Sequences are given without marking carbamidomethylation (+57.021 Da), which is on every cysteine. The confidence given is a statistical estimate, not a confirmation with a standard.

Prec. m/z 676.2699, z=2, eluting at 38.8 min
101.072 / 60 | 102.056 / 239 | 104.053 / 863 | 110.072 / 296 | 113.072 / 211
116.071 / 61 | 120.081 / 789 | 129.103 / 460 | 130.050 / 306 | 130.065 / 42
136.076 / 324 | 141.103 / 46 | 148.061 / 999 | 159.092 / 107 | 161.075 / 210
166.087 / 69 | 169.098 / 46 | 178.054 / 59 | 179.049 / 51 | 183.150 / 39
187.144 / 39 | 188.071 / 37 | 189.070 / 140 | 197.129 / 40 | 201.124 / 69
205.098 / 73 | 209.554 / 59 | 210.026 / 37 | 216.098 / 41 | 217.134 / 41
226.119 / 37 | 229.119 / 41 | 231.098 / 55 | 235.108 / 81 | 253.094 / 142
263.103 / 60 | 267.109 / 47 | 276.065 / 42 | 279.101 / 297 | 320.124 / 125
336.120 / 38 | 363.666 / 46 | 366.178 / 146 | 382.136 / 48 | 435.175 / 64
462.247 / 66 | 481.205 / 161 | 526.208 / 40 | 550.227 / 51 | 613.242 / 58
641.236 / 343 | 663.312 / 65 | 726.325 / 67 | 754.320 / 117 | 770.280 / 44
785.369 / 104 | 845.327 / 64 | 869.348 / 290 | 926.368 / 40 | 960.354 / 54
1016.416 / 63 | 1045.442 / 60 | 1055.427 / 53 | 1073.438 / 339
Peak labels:
y1 +E	148.061
y2 +M	279.101
y3 +G	336.120
b2 +VE	229.119
b3 +H	366.178
b4 +D	481.205
b5 +C	641.236
b6 +I	754.320
b7 +D	869.348
b7^2+	435.175
b8 +F	1016.416
b9 +G	1073.438
y1-H2O	130.050
b9-H2O	1055.427
a2	201.124
a5	613.242
a6	726.325
a9	1045.442
int. GM-CO	161.075
int. GM	189.070
int. FG	205.098
int. DF-CO	235.108
int. HD	253.094
int. DF	263.103
int. EH	267.109
int. DC	276.065
int. DFG	320.124
int. EHD	382.136
int. HDCI	526.208
immonium E	102.056
immonium M	104.053
immonium H	110.072
immonium F	120.081
Candidate sequences:
1) VEHDCIDFGME | confident, 99%
Precursor error: +2.4 ppm
Matched intensity: 73%
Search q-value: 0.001
Peptide ends: one end was not made by the enzyme

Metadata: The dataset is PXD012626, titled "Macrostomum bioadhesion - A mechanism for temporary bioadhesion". Taxonomy: Macrostomum lignano. Recorded for this sample: strain: DV1; material: tail tissue; extract: deglycosylated. Enzyme: Lys-N. Instrument used: Q Exactive. Fragmentation used: HCD.